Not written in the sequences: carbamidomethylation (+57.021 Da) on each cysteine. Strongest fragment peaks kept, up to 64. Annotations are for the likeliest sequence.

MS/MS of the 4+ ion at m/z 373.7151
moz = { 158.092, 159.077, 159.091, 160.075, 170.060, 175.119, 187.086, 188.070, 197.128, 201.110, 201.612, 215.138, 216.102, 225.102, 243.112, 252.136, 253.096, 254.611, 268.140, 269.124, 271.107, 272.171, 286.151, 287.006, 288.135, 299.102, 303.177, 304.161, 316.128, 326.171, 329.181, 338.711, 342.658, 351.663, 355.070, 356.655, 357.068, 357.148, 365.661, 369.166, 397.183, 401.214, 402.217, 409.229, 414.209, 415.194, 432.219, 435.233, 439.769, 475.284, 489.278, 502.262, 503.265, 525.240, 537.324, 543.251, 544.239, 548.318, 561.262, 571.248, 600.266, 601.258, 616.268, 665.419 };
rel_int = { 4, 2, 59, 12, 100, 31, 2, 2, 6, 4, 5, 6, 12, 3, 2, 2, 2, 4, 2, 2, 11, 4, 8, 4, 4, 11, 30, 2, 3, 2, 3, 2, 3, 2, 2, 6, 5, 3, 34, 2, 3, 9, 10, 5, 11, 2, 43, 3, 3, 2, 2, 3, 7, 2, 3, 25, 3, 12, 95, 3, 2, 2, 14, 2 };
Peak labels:
175.119 → y1
409.229 → y3
537.324 → y4
665.419 → y5
439.769 → y8^2
329.181 → b3
158.092 → y1-17
Likeliest peptide: K(+42.01)SAPSTGGVKKPHR
Confidence: less likely
Close rivals: (+42.01)-KSAPSTGGVKKPHR, less likely

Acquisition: The study's record names Homo sapiens and Doryteuthis pealeii. Multi-protease digestion for abundance proteomics, phosphopeptide enrichment, and solvent-shift protein stability assays; LC-MS/MS on an Orbitrap Exploris 480. Cleavage enzyme: trypsin. Note that the data were acquired on Orbitrap Exploris 480 with HCD fragmentation.